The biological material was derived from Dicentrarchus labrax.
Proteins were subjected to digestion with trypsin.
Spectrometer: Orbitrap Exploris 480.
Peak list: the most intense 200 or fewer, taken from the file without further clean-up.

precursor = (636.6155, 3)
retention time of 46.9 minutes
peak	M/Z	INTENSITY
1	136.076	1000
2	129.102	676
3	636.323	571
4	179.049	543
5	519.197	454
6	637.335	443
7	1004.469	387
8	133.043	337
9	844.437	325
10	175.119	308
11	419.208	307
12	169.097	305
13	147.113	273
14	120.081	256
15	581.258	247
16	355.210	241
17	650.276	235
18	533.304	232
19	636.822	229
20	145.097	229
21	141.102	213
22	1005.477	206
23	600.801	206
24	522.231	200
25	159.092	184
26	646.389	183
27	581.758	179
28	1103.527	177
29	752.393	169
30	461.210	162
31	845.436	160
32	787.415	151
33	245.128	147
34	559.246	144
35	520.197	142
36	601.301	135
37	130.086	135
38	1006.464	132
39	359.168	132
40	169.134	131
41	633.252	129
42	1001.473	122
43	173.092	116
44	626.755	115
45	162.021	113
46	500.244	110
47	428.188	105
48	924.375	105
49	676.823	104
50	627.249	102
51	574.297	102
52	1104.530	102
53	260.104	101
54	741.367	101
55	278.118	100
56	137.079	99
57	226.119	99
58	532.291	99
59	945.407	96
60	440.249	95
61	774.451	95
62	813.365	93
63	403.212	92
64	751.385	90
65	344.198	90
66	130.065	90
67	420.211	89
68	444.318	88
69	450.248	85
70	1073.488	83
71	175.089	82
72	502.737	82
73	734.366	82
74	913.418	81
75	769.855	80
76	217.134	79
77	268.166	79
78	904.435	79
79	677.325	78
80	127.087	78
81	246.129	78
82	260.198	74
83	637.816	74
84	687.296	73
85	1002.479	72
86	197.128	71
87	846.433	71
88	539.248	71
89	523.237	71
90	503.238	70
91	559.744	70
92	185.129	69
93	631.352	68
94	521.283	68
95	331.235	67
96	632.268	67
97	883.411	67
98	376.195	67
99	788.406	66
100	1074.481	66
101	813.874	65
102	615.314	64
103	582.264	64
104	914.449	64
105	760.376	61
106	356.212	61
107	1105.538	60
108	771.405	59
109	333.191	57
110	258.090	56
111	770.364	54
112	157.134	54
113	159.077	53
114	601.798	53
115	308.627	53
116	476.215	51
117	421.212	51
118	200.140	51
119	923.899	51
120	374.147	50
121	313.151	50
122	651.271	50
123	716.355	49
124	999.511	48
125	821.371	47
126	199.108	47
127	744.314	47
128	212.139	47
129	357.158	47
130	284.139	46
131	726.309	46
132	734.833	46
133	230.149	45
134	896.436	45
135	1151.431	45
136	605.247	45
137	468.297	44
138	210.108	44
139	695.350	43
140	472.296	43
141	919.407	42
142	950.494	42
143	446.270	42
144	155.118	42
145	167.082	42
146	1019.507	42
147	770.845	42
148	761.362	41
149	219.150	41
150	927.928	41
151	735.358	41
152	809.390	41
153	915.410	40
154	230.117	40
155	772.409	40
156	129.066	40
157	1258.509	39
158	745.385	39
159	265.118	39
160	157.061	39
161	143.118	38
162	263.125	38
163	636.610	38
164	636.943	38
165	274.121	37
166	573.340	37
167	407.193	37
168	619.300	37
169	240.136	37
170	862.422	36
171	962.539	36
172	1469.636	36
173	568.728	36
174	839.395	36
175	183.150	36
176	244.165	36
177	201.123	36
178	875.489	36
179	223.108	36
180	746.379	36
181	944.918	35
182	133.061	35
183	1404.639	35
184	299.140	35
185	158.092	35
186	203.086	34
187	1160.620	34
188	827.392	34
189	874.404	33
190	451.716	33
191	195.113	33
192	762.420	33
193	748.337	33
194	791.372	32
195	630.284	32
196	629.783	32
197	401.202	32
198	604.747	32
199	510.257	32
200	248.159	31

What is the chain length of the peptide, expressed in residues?
15 residues in total.

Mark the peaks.
179.05  y1
278.12  y2
522.23  y4
751.39  y6
376.20  y6 2+
914.45  y7
1001.47  y8
581.26  y9 2+
629.78  y10 2+
407.19  b3
650.28  b5
1258.51  b10
260.10  y2-H2O
734.37  y6-NH3
896.44  y7-H2O
632.27  b5-H2O
633.25  b5-NH3
344.20  int. PFV
472.30  int. KPFV
120.08  imm(F)
133.04  imm(C(cam))
136.08  imm(Y)
137.08  imm(Y) isotope
523.24  y4 isotope
581.76  y9 2+ isotope
582.26  y9 2+ 2nd isotope
630.28  y10 2+ isotope
1002.48  y8 isotope

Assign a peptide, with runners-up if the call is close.
1) KYDDQPC(+57.02)SYTKPFVC(+57.02) [0.99]

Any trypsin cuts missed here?
Missed after K1; count 1.

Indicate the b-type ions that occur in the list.
b3, b5 and b10.

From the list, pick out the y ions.
y1, y2, y4, y6, y7, y8, y9 and y10.

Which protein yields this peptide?
C-type lectin domain-containing protein (LOC127363565, A0A8P4GFC2), residues 154 to 168.